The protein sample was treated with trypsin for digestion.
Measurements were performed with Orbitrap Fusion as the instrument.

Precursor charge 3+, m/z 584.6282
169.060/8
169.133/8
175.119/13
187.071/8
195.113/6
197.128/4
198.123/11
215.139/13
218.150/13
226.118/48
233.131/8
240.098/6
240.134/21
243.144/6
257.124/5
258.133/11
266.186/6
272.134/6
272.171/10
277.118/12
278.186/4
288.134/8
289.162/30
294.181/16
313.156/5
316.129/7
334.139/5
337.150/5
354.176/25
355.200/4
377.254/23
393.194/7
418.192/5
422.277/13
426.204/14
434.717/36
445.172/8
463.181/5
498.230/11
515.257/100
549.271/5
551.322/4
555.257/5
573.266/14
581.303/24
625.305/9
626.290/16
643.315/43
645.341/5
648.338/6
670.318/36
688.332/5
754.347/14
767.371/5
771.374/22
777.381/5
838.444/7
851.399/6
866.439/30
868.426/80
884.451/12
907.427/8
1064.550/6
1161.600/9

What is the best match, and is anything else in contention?
EGFEKPPVPQQPENR 0.99

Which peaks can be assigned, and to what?
b2-H2O+ 169.060
internal PV-CO 169.133
y1+ 175.119
b2+ 187.071
internal PP 195.113
internal PV 197.128
internal PQ-CO 198.123
internal PQ 226.118
internal QQ 257.124
y4++ 258.133
y2-NH3+ 272.134
internal FE 277.118
y2+ 289.162
internal PPV 294.181
y5-H2O++ 313.156
b3-H2O+ 316.129
b3+ 334.139
internal PQQ 354.176
b7++ 393.194
internal KPPV 422.277
y7-NH3++ 426.204
y7++ 434.717
b4-H2O+ 445.172
b4+ 463.181
y4-NH3+ 498.230
y4+ 515.257
b5-H2O+ 573.266
y10++ 581.303
y5-H2O+ 625.305
y5-NH3+ 626.290
y5+ 643.315
b6-H2O+ 670.318
b6+ 688.332
y6-NH3+ 754.347
b7-H2O+ 767.371
y6+ 771.374
y7-NH3+ 851.399
b8-H2O+ 866.439
y7+ 868.426
b8+ 884.451
y9+ 1064.550
y10+ 1161.600